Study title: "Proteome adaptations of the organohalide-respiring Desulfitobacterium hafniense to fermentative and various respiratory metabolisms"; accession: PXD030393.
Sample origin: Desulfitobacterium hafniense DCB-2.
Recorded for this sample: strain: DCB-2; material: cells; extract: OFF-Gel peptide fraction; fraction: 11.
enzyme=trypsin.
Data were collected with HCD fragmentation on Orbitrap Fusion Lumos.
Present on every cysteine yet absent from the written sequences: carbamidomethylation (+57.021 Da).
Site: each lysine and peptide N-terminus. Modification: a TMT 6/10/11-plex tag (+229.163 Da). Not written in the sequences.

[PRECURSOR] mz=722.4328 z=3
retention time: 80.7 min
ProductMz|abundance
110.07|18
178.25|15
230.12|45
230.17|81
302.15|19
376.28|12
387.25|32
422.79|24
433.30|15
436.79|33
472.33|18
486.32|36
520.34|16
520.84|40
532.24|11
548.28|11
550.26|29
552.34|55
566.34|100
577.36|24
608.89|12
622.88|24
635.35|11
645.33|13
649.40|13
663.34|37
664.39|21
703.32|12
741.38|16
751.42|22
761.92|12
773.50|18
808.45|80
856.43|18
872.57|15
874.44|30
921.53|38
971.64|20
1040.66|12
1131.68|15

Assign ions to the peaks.
y1 +K = 376.28, y2 +G = 433.30, y3 +S = 520.34, y4 +G = 577.36, y5 +S = 664.39, y6 +S = 751.42, y7 +G = 808.45, y8 +I = 921.53, b3 +KGE = 773.50, b3++ = 387.25, b4 +V = 872.57, b4++ = 436.79, b5 +V = 971.64, b5++ = 486.32, b6 +C = 1131.68, b6++ = 566.34, b7++ +I = 622.88, intact tag = 230.17

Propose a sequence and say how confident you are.
KGEVVCIIGSSGSGK
Match confidence: 0.99
Alternatives: none close

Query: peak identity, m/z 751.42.
It is y6 at m/z 751.42: the last 6 residues (SSGSGK), charge 1+.

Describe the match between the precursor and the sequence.
+12.5 ppm, based on a calculated m/z of 722.4238.

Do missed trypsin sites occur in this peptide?
1, C-terminal to K1.